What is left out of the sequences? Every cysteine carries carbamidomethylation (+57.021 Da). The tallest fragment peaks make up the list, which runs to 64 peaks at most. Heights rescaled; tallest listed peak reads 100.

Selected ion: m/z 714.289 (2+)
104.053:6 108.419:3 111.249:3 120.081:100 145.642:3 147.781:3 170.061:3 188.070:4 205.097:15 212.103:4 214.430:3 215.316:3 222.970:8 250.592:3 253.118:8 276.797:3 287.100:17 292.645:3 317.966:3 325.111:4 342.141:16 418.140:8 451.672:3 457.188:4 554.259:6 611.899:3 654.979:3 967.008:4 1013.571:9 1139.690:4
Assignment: GGGDMPNMNPFGFS
Estimated confidence: 90%
PTMs: none
Elemental formula: C61H86N16O20S2
Calculated mass: 1426.5646 Da
Share of listed intensity explained: 65%
Bond coverage: 4 of 13
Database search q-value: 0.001
Neutral mass: 1426.563 Da
Residues whose order the peaks leave open: G1-D4, P6-N9, P10-G12, F13-S14
Identified fragments:
104.053 6 Imm-M
108.419 3 n/a
111.249 3 n/a
120.081 100 Imm-F
145.642 3 n/a
147.781 3 n/a
170.061 3 n/a
188.070 4 n/a
205.097 15 internal FG
212.103 4 internal PN
214.430 3 n/a
215.316 3 n/a
222.970 8 n/a
250.592 3 n/a
253.118 8 y2
276.797 3 n/a
287.100 17 b4
292.645 3 n/a
317.966 3 n/a
325.111 4 n/a
342.141 16 n/a
418.140 8 b5
451.672 3 n/a
457.188 4 internal PNMN
554.259 6 y5
611.899 3 n/a
654.979 3 n/a
967.008 4 n/a
1013.571 9 n/a
1139.690 4 n/a

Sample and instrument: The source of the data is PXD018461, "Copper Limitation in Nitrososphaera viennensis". Organism of origin: Nitrososphaera viennensis EN76. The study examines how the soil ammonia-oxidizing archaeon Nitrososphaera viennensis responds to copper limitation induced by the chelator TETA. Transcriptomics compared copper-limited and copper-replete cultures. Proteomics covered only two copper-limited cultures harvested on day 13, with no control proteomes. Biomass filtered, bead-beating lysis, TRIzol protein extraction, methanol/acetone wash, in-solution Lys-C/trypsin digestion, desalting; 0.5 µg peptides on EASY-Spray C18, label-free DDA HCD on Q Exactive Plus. Conditions of this sample: strain: EN76; material: cells; treatment: copper limitation (TETA chelator); time: 13 days; extract: TRIzol protein extract. Cleavage enzyme: trypsin. Measured on Q Exactive Plus. Peaks come from MaxQuant's processed lists, in which most multiply charged fragments are given as 1+.